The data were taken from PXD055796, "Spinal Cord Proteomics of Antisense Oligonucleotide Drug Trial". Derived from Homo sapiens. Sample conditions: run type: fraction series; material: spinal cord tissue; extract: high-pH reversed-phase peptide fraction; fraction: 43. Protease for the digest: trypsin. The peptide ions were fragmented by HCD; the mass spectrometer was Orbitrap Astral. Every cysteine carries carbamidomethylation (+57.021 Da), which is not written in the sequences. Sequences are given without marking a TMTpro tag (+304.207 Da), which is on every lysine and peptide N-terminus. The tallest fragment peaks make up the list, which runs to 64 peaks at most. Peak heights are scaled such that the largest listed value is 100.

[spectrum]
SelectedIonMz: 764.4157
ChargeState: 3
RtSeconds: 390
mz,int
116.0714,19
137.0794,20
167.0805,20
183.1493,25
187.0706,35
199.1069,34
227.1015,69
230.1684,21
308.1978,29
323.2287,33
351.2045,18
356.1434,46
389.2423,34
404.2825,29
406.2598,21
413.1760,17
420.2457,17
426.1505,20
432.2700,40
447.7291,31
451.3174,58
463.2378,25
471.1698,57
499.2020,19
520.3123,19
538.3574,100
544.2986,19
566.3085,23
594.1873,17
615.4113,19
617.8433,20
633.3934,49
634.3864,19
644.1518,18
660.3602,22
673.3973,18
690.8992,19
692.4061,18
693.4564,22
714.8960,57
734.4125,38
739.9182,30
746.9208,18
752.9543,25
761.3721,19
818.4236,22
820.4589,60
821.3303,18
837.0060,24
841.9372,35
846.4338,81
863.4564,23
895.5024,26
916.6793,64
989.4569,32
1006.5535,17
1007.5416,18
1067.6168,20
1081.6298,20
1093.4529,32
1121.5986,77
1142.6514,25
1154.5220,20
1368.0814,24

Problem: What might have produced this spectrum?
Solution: QSR[+0.9840]GEPPLPEEDLSK - 90%

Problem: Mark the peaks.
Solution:
451.3174: y1 +K
538.3574: y2 +S
895.5024: y5 +EDL
1121.5986: y7 +PE
617.8433: y8^2 +L
714.8960: y10^2 +PP
520.3123: b2 +QS
734.4125: b4 +R[+0.9840]G
863.4564: b5 +E
1006.5535: y6-H2O
660.3602: b3-NH3
846.4338: b5-NH3
308.1978: int PPL
356.1434: int PEE
471.1698: int PEED